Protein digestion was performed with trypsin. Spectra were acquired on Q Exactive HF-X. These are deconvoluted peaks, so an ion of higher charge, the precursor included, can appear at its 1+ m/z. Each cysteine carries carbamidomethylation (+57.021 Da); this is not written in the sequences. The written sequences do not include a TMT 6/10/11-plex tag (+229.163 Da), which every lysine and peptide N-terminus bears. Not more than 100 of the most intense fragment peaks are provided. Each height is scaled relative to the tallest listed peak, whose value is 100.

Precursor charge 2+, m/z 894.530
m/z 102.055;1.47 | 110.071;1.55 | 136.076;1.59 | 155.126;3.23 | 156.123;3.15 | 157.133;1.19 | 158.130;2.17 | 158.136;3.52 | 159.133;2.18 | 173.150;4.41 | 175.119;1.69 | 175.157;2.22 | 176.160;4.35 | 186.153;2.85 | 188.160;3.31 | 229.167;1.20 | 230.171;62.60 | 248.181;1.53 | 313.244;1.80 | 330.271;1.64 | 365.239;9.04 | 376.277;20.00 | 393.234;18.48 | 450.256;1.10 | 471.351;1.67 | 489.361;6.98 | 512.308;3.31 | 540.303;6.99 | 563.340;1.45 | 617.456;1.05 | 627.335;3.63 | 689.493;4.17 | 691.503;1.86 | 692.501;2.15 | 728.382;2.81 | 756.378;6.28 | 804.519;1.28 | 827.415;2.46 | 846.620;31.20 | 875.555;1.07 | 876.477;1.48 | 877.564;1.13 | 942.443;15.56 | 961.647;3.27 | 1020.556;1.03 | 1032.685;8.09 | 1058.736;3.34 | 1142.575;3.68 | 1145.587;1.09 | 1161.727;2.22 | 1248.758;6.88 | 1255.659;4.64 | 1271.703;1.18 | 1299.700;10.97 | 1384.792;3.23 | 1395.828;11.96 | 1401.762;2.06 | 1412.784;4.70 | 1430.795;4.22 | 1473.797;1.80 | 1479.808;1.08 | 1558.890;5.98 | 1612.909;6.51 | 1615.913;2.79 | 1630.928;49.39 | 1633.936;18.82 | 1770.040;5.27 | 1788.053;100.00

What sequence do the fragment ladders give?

The precursor sits at m/z 894.530 with charge 2+, so the neutral mass is 1787.045 Da.

With water plus a proton (19.018) as the starting point, the y ladder from the C-terminus reads:
y1 376.277: +357.259 = K(+229.16)
y2 489.361: +113.084 = L/I
y3 846.620: +357.259 = K(+229.16)
y4 961.647: +115.027 = D
y5 1032.685: +71.038 = A
y6 1161.727: +129.042 = E
y7 1248.758: +87.031 = S
y8 1395.828: +147.070 = F
Gap from the last y ion to MH+: 392.22 = Y with the terminal +229.16

Stepping through the b ions from the N-terminus, beginning from a proton (1.007):
b1 393.234: +392.227 = Y with the terminal +229.16
b2 540.303: +147.069 = F
b3 627.335: +87.032 = S
b4 756.378: +129.043 = E
b5 827.415: +71.037 = A
b6 942.443: +115.028 = D
b7 1299.700: +357.257 = K(+229.16)
b8 1412.784: +113.084 = L/I
From the final b ion to the full peptide (MH+, water subtracted): 357.26 = K(+229.16)

Match = YFSEADKIK, mass (calc.) = 1787.044 Da. These steps cannot tell L from I.

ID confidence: 0.99
Peak identities:
102.055,immonium E
136.076,immonium Y
230.171,intact tag
365.239,a1
376.277,y1
393.234,b1
471.351,y2-H2O
489.361,y2
512.308,a2
540.303,b2
627.335,b3
728.382,a4
756.378,b4
827.415,b5
846.620,y3
942.443,b6
961.647,y4
1032.685,y5
1161.727,y6
1248.758,y7
1271.703,a7
1299.700,b7
1384.792,a8
1395.828,y8
1412.784,b8
1788.053,precursor